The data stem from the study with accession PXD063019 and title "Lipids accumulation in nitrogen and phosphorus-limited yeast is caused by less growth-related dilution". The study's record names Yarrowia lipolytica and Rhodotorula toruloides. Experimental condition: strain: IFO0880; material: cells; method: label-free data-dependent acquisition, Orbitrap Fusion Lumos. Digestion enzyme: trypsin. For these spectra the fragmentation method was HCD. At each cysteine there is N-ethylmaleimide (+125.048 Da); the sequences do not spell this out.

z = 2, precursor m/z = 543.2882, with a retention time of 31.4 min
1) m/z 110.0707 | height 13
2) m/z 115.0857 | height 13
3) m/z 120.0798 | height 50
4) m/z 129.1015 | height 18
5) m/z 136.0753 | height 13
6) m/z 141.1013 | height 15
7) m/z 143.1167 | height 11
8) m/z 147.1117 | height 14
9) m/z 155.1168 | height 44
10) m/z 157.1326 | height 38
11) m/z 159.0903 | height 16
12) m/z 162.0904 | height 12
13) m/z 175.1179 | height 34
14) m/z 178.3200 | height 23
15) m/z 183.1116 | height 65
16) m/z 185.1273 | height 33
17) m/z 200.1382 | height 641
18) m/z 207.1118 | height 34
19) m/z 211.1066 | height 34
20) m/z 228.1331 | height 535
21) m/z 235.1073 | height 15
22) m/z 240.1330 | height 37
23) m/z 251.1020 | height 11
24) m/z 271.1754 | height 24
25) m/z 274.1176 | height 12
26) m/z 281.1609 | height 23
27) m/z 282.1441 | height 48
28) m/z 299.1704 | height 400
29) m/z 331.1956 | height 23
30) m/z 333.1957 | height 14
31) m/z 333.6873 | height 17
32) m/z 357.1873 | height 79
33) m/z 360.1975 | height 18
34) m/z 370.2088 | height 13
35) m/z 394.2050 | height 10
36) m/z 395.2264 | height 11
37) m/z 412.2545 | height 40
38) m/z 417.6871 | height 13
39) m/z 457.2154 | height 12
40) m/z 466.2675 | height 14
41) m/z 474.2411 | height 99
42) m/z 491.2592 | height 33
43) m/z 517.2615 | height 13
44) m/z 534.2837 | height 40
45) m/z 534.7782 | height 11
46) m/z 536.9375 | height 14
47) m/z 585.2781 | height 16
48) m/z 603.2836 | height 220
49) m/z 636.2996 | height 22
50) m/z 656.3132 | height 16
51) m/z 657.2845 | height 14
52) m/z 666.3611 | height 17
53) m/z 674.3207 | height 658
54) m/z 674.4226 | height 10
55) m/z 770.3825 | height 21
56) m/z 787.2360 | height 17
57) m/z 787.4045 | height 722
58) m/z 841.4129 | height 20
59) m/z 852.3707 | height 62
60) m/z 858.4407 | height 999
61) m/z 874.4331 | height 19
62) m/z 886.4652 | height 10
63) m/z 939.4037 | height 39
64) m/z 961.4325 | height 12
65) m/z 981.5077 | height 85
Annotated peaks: y8 (858.4407) | y7 (787.4045) | y6 (674.3207) | a2 (200.1382) | b2 (228.1331) | b3 (299.1704) | y5 (603.2836) | y4 (474.2411) | b3-NH3 (282.1441) | precursor-H2O++ (534.2837) | b4 (412.2545) | int(LA-CO) (157.1326) | y1 (175.1179) | b2-NH3 (211.1066) | int(LA) (185.1273) | a3 (271.1754) | b3-H2O (281.1609) | y7-NH3 (770.3825) | y8-NH3 (841.4129) | y3 (360.1975) | y6-H2O (656.3132) | y5-H2O (585.2781) | b5-NH3 (466.2675) | y4-NH3 (457.2154) | b4-NH3 (395.2264) | precursor-NH3++ (534.7782) | y7++ (394.2050)
Candidate: NLALAENNAR, 99%
PTMs: none; Elemental formula: C44H76N16O16; Backbone bonds with an ion: 7 of 9; Neutral mass: 1084.562 Da